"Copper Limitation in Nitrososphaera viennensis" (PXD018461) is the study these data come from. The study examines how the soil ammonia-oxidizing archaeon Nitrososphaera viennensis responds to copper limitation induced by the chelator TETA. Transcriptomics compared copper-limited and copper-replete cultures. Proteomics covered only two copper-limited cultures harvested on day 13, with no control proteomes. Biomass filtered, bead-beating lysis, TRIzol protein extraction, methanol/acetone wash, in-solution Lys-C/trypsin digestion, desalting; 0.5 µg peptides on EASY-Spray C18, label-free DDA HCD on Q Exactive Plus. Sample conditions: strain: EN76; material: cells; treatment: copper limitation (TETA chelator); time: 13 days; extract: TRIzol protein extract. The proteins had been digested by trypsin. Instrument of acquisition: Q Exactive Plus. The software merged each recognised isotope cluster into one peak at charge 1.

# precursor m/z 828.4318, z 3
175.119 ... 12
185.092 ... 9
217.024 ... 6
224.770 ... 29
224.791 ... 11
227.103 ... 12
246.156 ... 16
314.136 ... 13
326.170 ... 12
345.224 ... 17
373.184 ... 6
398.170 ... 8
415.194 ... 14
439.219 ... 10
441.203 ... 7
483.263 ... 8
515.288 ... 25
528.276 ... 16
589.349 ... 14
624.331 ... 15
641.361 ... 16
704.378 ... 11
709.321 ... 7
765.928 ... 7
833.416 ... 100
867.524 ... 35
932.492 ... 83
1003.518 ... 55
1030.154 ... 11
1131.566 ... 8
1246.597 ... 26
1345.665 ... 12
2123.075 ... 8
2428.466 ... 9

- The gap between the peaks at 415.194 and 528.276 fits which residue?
  The observed gap, 113.082, agrees with the residue mass of leucine or isoleucine (L/I), 113.084.

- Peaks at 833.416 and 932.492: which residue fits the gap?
  With a residue mass of 99.068, valine (V) matches the gap of 99.076.

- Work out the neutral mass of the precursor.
  2482.274 Da, i.e. (m/z − 1.00728) × 3.

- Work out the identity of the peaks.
  y1: 175.119
internal-SP: 185.092
internal-PE: 227.103
y2: 246.156
internal-SPE: 314.136
internal-PEV: 326.170
y3: 345.224
b5-NH3: 398.170
b5: 415.194
b6: 528.276
y5: 589.349
b7-NH3: 624.331
b7: 641.361
y6: 704.378
y7: 833.416
y8: 932.492
y9: 1003.518
y10: 1131.566
y11: 1246.597
y12: 1345.665
y20-NH3: 2123.075

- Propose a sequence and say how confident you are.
  TGANAILIASPEVDQAVEDMLVAR (0.99)

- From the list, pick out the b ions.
  b5, b6 and b7.

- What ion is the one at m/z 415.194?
  m/z 415.194 corresponds to b5, i.e. the first 5 residues (TGANA), charge 1+.

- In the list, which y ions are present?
  y1, y2, y3, y5, y6, y7, y8, y9, y10, y11 and y12.

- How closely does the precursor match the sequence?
  The m/z calculates to 828.4319, so the error is -0.1 ppm.